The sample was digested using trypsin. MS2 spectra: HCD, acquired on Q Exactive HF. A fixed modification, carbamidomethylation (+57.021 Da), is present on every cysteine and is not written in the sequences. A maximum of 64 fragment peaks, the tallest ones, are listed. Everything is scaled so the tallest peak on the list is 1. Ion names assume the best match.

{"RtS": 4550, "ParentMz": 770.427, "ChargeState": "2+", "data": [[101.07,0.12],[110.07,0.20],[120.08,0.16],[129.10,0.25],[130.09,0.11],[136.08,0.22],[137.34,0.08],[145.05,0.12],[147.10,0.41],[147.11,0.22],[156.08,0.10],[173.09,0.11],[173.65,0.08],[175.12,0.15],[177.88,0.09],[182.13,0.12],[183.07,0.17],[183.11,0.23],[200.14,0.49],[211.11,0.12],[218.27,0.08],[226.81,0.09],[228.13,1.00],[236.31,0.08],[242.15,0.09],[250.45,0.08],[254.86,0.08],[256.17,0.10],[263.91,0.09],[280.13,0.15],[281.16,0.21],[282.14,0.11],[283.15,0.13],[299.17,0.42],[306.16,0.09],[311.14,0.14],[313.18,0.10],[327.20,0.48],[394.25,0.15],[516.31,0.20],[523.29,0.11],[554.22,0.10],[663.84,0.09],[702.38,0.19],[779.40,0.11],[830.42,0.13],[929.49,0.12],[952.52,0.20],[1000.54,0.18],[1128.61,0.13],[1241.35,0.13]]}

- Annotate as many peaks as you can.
  m/z 147.11: y1
m/z 516.31: y5
m/z 702.38: y7
m/z 830.42: y8
m/z 929.49: y9
m/z 1000.54: y10
m/z 1128.61: y11
m/z 228.13: b2
m/z 299.17: b3
m/z 129.10: y1-H2O
m/z 130.09: y1-NH3
m/z 211.11: b2-NH3
m/z 281.16: b3-H2O
m/z 282.14: b3-NH3
m/z 394.25: b4-H2O
m/z 523.29: b5-NH3
m/z 101.07: a1
m/z 200.14: a2
m/z 242.15: internal LQ
m/z 256.17: internal AAL
m/z 313.18: internal ALQ

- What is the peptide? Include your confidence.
  QVALQAVQADNAALK
Confidence in the match: confident